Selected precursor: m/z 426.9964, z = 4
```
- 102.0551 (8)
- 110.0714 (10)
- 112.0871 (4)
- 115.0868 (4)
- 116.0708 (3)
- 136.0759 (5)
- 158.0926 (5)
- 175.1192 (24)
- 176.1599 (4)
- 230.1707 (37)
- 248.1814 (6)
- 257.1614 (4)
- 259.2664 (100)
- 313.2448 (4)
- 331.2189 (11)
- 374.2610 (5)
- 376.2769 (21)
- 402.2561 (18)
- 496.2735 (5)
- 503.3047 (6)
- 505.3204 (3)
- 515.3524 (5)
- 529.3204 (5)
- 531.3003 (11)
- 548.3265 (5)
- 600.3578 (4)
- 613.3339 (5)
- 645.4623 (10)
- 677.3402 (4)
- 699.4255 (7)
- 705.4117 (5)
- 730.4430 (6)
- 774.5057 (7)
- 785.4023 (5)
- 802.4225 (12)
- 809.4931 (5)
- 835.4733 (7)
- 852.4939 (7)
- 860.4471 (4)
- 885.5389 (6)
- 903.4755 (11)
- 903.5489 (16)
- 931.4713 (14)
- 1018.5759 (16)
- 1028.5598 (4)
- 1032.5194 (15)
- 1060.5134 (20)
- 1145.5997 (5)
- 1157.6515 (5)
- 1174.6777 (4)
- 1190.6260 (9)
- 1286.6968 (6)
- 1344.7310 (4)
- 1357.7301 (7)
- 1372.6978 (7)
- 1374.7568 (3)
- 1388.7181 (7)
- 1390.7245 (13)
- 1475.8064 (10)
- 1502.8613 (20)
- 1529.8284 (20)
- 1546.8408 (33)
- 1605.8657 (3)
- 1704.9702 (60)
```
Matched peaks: 175.1192 (y1 +R), 645.4623 (y3 +LK[TMT6plex]), 774.5057 (y4 +E), 903.5489 (y5 +E), 1018.5759 (y6 +D), 1174.6777 (y7 +R), 1374.7568 (y9 +AE), 331.2189 (b1 +[TMT6plex]-T), 402.2561 (b2 +A), 531.3003 (b3 +E), 802.4225 (b5 +RD), 931.4713 (b6 +E), 1060.5134 (b7 +E), 158.0926 (y1-NH3), 515.3524 (y2-NH3), 885.5389 (y5-H2O), 1157.6515 (y7-NH3), 1286.6968 (y8-NH3), 1357.7301 (y9-NH3), 785.4023 (b5-NH3), 374.2610 (a2), 503.3047 (a3), 903.4755 (a6), 1032.5194 (a7), 1704.9702 (precursor), 102.0551 (imm(E)), 112.0871 (imm(R-NH3)), 230.1707 (intact tag)
Top hit: [TMT6plex]-TAERDEELK[TMT6plex]R [99%]
Theoretical neutral mass: 1703.9572 Da; Bonds covered: 8 of 9; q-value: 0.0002; Source protein: Uncharacterized protein YwdI (ywdI, P39617); Residues the ladder does not order: L8-K9

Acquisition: The sample is from Bacillus subtilis PY79. Sample details: strain: PY79; material: mature spores; extract: high pH reversed-phase peptide fraction; fraction: 1. Protein digestion was performed with trypsin. The mass spectrometer used for acquisition was Orbitrap Fusion.